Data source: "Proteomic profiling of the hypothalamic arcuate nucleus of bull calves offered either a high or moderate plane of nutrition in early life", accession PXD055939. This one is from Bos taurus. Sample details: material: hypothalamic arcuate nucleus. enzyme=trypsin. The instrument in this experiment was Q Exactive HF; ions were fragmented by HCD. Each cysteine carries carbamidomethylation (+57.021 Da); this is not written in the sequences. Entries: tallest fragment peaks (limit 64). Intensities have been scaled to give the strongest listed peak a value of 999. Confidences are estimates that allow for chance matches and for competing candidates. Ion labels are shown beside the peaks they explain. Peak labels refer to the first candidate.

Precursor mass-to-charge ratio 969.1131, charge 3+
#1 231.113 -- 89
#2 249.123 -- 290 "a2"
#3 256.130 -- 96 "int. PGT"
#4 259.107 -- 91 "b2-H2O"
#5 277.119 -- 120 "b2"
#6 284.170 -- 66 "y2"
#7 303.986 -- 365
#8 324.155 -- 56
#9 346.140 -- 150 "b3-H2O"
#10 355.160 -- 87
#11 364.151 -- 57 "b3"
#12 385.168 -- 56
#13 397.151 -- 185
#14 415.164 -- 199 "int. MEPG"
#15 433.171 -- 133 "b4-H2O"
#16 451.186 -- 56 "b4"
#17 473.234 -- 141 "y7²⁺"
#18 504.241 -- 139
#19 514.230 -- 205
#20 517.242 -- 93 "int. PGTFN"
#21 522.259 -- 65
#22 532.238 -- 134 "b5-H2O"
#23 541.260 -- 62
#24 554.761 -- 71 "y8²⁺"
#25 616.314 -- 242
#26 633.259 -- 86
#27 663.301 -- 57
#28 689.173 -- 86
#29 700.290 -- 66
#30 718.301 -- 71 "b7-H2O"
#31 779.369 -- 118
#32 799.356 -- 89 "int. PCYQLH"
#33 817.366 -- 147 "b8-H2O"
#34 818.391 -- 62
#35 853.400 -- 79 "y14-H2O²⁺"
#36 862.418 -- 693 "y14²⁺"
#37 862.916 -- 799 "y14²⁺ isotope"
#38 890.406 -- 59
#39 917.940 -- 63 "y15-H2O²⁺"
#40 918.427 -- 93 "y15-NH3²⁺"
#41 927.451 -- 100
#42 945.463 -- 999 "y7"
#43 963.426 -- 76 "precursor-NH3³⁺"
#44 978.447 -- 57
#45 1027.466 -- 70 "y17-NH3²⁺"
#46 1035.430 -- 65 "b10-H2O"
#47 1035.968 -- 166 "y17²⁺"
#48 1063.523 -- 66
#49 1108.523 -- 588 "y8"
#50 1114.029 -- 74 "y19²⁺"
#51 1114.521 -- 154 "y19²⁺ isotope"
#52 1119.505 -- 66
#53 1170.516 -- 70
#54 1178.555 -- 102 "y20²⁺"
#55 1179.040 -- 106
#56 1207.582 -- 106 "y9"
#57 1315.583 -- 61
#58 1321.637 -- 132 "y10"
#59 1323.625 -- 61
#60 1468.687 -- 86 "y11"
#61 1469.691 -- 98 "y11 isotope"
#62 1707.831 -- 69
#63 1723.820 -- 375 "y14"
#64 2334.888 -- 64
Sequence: EFSSVEGVSMEPGTFNVYPCYQLHK, 99%
Mass error: +2.6 ppm
Intensity explained: 71%
Backbone bonds with an ion: 13 of 24
Protein's organism: Bos taurus
Observed mass: 2904.317 Da
Order taken from the database: E1-F2, G7-V8, S9-E11, P12-T14, P19-L23, H24-K25